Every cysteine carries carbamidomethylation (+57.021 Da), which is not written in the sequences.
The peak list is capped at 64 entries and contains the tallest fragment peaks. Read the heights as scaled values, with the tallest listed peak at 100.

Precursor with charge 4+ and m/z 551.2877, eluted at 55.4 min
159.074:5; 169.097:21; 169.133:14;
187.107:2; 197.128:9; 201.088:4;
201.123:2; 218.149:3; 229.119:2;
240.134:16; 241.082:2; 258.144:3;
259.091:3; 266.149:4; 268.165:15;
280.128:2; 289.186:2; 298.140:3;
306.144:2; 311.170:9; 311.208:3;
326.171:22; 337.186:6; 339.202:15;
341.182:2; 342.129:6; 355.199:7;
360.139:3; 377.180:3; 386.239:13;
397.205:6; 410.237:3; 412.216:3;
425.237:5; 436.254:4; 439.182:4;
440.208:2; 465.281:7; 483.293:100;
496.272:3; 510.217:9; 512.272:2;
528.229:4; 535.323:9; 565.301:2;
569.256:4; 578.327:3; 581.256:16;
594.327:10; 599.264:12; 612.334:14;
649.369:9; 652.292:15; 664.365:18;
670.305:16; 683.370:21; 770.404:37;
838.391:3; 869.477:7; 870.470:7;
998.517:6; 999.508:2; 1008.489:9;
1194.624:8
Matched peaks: 169.097 int(PA), 169.133 int(PV-28), 187.107 int(VS), 197.128 int(PV), 201.088 int(AE), 201.123 y2-17, 218.149 y2, 229.119 int(VE), 240.134 int(PAA), 241.082 b2-18, 258.144 int(VSA), 259.091 b2, 266.149 int(PPA), 268.165 int(PAV), 280.128 int(AEP-18), 289.186 y3, 298.140 int(AEP), 311.170 int(PAAA), 326.171 int(PVE), 337.186 int(PPAA), 339.202 int(APAV), 341.182 int(TPAA), 342.129 b3-18, 360.139 b3, 386.239 y4, 397.205 int(APVE), 425.237 int(PVEV), 436.254 int(PAVAP), 439.182 b4-18, 483.293 y5, 510.217 b5-18, 512.272 int(PVEVS), 528.229 b5, 535.323 int(PAVAPV), 581.256 b6-18, 594.327 y6-18, 599.264 b6, 612.334 y6, 652.292 b7-18, 670.305 b7, 683.370 y7, 770.404 y8, 838.391 b9, 869.477 y9, 998.517 y10, 1008.489 b11, 1194.624 y12
Assignment: EETPAAAPAVAPVEVSAEPPAAK
Assignment confidence: very high
Modifications: none; Theoretical neutral mass: 2201.1216 Da; Error: +0.1 ppm; Cleavages seen: 16 of 22; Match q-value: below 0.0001; Protein's organism: Sordaria macrospora; Observed mass: 2201.122 Da

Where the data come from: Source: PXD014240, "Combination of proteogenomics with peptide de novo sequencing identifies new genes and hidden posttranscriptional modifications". Taxonomy: Sordaria macrospora. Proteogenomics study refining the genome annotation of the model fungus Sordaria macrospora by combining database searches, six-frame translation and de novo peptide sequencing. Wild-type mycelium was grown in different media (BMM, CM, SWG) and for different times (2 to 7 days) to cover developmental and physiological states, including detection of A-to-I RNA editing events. Digested with trypsin.